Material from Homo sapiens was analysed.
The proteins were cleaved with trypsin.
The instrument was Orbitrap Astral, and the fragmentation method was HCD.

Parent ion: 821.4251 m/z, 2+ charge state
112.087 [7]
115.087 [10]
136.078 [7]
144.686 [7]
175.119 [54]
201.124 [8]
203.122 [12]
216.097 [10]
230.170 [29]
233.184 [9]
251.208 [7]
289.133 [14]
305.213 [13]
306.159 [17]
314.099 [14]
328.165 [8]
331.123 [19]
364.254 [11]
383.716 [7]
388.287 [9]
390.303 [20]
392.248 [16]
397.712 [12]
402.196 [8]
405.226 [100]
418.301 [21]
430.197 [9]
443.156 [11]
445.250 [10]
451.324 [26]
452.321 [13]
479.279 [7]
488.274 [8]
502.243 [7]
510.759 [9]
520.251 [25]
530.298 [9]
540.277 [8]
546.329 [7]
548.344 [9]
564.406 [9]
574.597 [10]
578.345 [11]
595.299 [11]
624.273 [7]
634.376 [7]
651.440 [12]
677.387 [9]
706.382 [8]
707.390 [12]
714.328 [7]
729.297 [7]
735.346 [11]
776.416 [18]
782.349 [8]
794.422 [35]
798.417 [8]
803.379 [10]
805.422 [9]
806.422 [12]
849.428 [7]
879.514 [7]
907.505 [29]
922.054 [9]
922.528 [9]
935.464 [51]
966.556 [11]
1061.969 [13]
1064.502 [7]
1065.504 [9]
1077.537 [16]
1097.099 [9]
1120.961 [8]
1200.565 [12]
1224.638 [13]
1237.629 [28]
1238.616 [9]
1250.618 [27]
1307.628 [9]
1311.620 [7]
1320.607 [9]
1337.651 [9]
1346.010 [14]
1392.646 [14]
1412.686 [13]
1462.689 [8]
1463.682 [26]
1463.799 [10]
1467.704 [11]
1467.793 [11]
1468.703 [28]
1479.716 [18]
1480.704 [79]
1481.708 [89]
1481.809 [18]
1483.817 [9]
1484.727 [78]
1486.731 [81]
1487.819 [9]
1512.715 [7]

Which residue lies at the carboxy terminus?
Arginine, written R.

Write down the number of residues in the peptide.
It has 12 residues.

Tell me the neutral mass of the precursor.
Neutral mass: 1640.836 Da; formula: (m/z − 1.00728) × 2.

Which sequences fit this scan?
#1 (+304.21)-SSVESLSQDVMR - almost certain

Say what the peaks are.
y1 +R (175.119), y2 +M (306.159), y3 +V (405.226), y4 +D (520.251), y6 +SQ (735.346), y8 +SL (935.464), y9 +E (1064.502), y11 +SV (1250.618), b1 +(+304.21)-S (392.248), b2 +S (479.279), b3 +V (578.345), b4 +E (707.390), b5 +S (794.422), b6 +L (907.505), b9 +SQD (1237.629), y2-NH3 (289.133), y4-H2O (502.243), b5-H2O (776.416), a1 (364.254), a6 (879.514), internal SQD (331.123), R-NH3 immonium (112.087), intact tag (305.213), y9 M+1 (1065.504)